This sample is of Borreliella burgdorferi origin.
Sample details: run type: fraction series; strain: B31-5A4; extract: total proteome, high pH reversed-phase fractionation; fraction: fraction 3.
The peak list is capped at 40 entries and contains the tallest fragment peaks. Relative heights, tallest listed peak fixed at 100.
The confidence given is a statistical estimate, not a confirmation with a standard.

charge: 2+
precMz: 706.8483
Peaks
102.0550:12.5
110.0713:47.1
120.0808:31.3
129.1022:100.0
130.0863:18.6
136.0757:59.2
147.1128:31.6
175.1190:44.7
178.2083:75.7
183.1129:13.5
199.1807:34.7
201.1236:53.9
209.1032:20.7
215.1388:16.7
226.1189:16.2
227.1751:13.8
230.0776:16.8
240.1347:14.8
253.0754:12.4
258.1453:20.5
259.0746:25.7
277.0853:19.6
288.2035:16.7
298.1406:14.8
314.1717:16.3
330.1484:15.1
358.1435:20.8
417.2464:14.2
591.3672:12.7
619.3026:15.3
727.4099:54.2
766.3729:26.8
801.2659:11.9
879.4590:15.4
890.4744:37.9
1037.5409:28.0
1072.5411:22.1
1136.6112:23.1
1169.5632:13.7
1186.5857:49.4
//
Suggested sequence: EM[+15.9949]VFYPNDLLR
Conf.: very strong
Calculated mass: 1411.6806 Da
Stretches of unproven order: E1-M2, P6-L9
Explained peaks:
- a1, 102.0550
- imm(F), 120.0808
- imm(Y), 136.0757
- y1, 175.1190
- b2-H2O, 259.0746
- b2, 277.0853
- y2, 288.2035
- b3-H2O, 358.1435
- y6, 727.4099
- y7, 890.4744
- y8, 1037.5409
- y9, 1136.6112